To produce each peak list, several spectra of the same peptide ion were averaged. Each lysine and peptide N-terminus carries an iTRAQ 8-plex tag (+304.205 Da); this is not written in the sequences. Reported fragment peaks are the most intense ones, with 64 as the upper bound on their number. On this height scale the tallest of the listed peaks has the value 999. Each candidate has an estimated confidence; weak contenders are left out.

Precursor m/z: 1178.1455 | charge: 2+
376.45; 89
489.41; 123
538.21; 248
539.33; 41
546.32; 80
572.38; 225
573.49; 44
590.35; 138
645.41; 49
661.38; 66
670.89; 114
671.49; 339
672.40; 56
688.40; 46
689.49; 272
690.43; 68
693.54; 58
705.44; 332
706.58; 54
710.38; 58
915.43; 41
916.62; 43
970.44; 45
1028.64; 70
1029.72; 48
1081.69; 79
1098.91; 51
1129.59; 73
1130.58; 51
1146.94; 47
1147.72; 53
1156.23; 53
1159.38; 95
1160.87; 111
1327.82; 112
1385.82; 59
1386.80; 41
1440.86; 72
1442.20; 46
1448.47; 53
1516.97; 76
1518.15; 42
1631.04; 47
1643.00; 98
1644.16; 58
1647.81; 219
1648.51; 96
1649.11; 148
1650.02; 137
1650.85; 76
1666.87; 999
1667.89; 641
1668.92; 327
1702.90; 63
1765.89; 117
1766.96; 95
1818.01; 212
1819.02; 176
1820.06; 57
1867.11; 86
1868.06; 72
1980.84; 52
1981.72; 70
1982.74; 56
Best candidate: ALTVPELTQQMWDSK
How sure: firm
Calculated monoisotopic mass: 2354.2765 Da; Organism: Arabidopsis thaliana; Order taken from the database: P5-E6, S14-K15
Peaks accounted for: 1666.87 (y11), 1667.89 (y11 isotope), 671.49 (b4-H2O), 689.49 (b4), 538.21 (y2), 572.38 (b3-H2O), 1818.01 (b13), 1819.02 (b13 isotope), 590.35 (b3), 489.41 (b2), 1765.89 (y12), 1327.82 (y8), 1766.96 (y12 isotope), 376.45 (b1), 1867.11 (y13), 1081.69 (y6-NH3), 1516.97 (b11), 1129.59 (b8), 1868.06 (y13 isotope), 1440.86 (y9), 1028.64 (b7), 690.43 (b4 isotope), 661.38 (a4), 1702.90 (b12), 1385.82 (b10), 672.40 (b4-H2O isotope), 1130.58 (b8 isotope), 1029.72 (b7 isotope), 970.44 (y5), 573.49 (b3-H2O isotope), 1518.15 (b11 isotope), 1386.80 (b10 isotope), 539.33 (y2 isotope), 915.43 (b6)

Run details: Organism(s): Arabidopsis thaliana. Peptide fragmentation: CID. Low-resolution MS/MS; allow 0.5 m/z on fragment masses.